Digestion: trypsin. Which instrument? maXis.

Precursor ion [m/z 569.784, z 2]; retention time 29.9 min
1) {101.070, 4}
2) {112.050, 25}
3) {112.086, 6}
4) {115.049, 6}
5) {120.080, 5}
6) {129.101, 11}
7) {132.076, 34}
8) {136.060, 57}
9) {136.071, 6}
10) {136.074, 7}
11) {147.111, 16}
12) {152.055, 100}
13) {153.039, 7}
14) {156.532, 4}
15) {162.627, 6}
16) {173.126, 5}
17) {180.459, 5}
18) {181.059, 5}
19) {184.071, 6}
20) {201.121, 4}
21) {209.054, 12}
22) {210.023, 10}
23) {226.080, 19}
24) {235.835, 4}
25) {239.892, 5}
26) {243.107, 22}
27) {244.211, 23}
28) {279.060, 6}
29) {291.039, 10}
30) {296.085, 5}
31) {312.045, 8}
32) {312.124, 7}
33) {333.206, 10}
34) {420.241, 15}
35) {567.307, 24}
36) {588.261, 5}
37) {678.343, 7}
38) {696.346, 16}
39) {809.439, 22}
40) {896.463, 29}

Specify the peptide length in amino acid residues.
Length: 10 residues.

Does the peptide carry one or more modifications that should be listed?
No, none.

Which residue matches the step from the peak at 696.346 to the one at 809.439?
Gap: 113.093 | Match: leucine or isoleucine (L/I) | Residue mass: 113.084

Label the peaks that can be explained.
101.070 imm. Q, 120.080 imm. F, 129.101 y1-H2O, 147.111 y1, 226.080 b2-NH3, 243.107 b2, 312.124 b3-H2O, 333.206 y3, 420.241 y4, 567.307 y5, 678.343 y6-H2O, 696.346 y6, 809.439 y7, 896.463 y8

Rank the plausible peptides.
NQSLEFSSVK 0.99

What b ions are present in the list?
b2.

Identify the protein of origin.
A-kinase anchoring protein 4 (AKAP4, A0AAA9TLT7), residues 504 to 513; number of other genes with the same peptide: 1.